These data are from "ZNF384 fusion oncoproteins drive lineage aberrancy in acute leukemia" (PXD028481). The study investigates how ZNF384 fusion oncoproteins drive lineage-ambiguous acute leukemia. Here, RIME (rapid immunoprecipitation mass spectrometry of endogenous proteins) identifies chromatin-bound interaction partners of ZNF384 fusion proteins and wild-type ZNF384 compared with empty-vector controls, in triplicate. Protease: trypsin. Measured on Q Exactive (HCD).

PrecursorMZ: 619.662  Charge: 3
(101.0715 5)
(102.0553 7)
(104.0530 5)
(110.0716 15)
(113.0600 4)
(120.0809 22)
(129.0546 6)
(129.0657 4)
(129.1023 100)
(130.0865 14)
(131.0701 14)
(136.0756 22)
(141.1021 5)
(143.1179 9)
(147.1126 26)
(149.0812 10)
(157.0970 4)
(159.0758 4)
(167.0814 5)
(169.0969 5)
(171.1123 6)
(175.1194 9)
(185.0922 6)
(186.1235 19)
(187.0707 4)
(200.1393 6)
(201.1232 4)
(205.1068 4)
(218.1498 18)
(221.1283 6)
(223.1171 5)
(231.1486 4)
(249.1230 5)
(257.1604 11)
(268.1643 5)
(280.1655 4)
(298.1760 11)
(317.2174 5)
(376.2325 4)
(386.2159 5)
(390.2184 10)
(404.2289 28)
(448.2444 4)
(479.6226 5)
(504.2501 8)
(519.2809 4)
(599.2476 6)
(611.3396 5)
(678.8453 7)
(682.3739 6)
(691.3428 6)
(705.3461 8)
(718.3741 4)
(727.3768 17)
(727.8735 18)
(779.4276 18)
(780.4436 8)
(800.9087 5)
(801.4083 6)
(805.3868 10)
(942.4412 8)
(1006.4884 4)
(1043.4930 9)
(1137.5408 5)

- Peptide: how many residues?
  17 residues.

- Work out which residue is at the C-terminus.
  The residue is lysine (K).

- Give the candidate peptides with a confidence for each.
  #1 AGKFPSLLTHNENMVAK	firm

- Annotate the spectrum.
    147.1126 y1 +K
  218.1498 y2 +A
  317.2174 y3 +V
  691.3428 y6 +ENM
  805.3868 y7 +N
  942.4412 y8 +H
  1043.4930 y9 +T
  678.8453 y12++ +SLL
  727.3768 y13++ +P
  800.9087 y14++ +F
  129.0657 b2 +AG
  257.1604 b3 +K
  404.2289 b4 +F
  129.1023 y1-H2O
  130.0865 y1-NH3
  200.1393 y2-H2O
  201.1232 y2-NH3
  718.3741 y13-H2O++
  120.0809 b3-H2O++
  386.2159 b4-H2O
  101.0715 a2
  376.2325 a4
  280.1655 internal-PSL-H2O
  298.1760 internal-PSL
  102.0553 immonium E
  104.0530 immonium M
  110.0716 immonium H
  727.8735 y13++ isotope
  801.4083 y14++ isotope

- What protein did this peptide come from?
  Large ribosomal subunit protein uL1 (RPL10A, P62906), residues 131 to 147.